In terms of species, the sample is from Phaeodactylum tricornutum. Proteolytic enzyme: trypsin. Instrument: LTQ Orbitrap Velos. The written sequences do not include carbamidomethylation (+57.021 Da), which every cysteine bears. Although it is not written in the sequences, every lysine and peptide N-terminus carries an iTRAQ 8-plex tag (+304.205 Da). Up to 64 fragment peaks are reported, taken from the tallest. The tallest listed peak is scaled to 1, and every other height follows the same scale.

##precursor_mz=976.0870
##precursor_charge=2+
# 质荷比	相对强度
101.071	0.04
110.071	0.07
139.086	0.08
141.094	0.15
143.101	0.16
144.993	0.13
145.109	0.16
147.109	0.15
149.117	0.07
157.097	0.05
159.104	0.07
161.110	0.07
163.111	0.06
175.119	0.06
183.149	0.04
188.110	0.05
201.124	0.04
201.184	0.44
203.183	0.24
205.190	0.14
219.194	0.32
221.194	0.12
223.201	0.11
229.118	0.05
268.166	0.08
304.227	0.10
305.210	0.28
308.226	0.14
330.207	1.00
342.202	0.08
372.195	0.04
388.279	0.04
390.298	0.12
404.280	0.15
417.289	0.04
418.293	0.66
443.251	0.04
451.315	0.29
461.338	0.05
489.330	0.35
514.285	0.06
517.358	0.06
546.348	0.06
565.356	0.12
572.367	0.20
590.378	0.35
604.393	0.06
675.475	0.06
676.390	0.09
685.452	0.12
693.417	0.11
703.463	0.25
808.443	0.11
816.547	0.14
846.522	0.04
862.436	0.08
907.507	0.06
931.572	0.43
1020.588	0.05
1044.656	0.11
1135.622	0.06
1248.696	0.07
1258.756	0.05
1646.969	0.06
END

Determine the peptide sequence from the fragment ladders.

Taking the precursor at m/z 976.0870 with its charge of 2+, we get a neutral mass of 1950.159 Da.

y series, read from the C-terminus, beginning at water plus a proton (19.018):
y1 451.315: +432.297 = K(+304.21)
y2 565.356: +114.041 = N
y3 693.417: +128.061 = Q
y4 808.443: +115.026 = D
y5 907.507: +99.064 = V
y6 1020.588: +113.081 = L/I
y7 1135.622: +115.034 = D
y8 1248.696: +113.074 = L/I
What remains between the final y ion and the whole peptide (MH+)? 702.47 = a gap (residues unknown)

We read the b series from the N-terminus, starting from a proton (1.007):
b1 418.293: +417.286 = L/I with the terminal +304.21
b2 489.330: +71.037 = A
b3 590.378: +101.048 = T
b4 703.463: +113.085 = L/I
b5 816.547: +113.084 = L/I
b6 931.572: +115.025 = D
b7 1044.656: +113.084 = L/I
b9 1258.756: +214.100 = tentatively D + V, order unknown
Interval from the last b ion to the full peptide (MH+ less H2O): 674.40 = a gap (residues unknown)

Match: LATIIDIVDQNK, calculated mass 1950.161 Da. The ladders do not distinguish L from I.

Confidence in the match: firm, 99%
Fragment ions:
  101.07 imm. Q
  201.12 int. ID-CO
  229.12 int. ID
  305.21 tag ion
  342.20 int. IID
  390.30 a1
  418.29 b1
  443.25 int. TIID
  451.32 y1
  461.34 a2
  489.33 b2
  565.36 y2
  572.37 b3-H2O
  590.38 b3
  676.39 y3-NH3
  685.45 b4-H2O
  693.42 y3
  703.46 b4
  808.44 y4
  816.55 b5
  907.51 y5
  931.57 b6
  1020.59 y6
  1044.66 b7
  1135.62 y7
  1248.70 y8
  1258.76 b9